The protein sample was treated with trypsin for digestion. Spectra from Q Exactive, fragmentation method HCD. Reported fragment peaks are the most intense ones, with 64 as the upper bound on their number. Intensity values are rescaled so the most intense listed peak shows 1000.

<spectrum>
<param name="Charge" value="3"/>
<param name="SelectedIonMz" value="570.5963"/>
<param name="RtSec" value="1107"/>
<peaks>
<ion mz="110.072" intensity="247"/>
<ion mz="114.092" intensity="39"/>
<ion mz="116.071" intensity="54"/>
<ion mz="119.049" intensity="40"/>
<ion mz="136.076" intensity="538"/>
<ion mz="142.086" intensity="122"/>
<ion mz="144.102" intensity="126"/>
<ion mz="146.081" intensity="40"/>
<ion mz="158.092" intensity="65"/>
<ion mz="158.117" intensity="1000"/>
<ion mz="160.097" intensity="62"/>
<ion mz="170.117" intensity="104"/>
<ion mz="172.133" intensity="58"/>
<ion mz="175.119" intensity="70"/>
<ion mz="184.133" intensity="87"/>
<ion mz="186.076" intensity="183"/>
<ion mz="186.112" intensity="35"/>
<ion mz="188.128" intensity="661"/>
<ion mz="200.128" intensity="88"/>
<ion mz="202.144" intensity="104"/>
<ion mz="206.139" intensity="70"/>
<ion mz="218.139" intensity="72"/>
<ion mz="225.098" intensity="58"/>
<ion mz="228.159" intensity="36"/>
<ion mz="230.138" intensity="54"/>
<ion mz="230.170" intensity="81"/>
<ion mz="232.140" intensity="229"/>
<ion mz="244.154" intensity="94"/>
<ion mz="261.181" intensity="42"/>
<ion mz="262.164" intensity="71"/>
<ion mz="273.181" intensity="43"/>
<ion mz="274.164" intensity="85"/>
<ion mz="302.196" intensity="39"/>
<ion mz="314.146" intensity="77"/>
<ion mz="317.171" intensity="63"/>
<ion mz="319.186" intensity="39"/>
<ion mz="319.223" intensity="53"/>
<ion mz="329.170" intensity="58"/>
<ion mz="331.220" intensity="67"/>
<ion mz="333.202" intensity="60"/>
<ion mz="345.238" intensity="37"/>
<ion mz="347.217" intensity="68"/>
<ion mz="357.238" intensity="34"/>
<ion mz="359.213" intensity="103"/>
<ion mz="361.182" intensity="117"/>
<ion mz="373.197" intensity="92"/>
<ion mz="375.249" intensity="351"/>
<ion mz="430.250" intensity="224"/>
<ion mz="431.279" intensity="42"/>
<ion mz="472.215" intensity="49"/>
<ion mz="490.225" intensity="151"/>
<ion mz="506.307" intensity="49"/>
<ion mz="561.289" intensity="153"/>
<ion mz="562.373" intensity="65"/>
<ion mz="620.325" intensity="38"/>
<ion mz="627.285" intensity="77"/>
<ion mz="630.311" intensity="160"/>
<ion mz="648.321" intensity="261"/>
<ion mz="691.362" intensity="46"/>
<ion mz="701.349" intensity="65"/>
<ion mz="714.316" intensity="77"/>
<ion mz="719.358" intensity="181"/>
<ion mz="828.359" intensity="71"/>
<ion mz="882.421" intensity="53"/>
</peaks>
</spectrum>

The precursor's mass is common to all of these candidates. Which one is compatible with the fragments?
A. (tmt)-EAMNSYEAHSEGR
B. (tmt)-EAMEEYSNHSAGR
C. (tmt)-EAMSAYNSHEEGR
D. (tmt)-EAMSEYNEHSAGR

Which one? C, (tmt)-EAMSAYNSHEEGR. How many b and y ions match? 6 for A, 5 for B, 14 for C and 6 for D.

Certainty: almost certain
Peaks accounted for: 110.072 is H immonium, 136.076 is Y immonium, 158.092 is y1-NH3, 175.119 is y1, 230.170 is tag ion, 232.140 is y2, 314.146 is y5²⁺, 331.220 is a1, 359.213 is b1, 361.182 is y3, 430.250 is b2, 472.215 is y4-H2O, 490.225 is y4, 561.289 is b3, 620.325 is a4, 627.285 is y5, 630.311 is b4-H2O, 648.321 is b4, 691.362 is a5, 701.349 is b5-H2O, 714.316 is y6, 719.358 is b5, 828.359 is y7, 882.421 is b6